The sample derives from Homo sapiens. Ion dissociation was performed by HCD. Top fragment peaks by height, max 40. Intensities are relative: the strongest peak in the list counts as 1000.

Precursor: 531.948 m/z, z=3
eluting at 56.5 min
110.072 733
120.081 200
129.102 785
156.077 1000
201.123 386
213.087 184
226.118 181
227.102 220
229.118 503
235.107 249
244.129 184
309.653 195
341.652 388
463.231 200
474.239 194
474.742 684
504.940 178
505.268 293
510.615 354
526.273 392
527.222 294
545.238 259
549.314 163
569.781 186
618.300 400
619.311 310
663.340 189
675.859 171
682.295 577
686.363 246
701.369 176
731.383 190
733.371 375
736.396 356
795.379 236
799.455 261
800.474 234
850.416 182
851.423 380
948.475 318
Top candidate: KDLVETLLHEM[Oxidation]IH (99%)
Modifications: oxidation on M11
Calculated monoisotopic mass: 1592.8232 Da
Explained intensity: 63%
Taxon: Homo sapiens
Residues the ladder does not order: E5-L7, E10-M11
Matched peaks:
156.08  y1
545.24  y4
682.30  y5
341.65  y5++
795.38  y6
569.78  y9++
619.31  y10++
675.86  y11++
733.37  y12++
244.13  b2
799.46  b7
663.34  b11++
527.22  y4-H2O
618.30  y5-CH4SO
309.65  y5-CH4SO++
731.38  y6-CH4SO
701.37  y12-CH4SO++
226.12  b2-H2O
227.10  b2-NH3
510.62  precursor-CH4SO+++
526.27  precursor-NH3+++
201.12  internal-DL-CO
229.12  internal-DL
110.07  imm H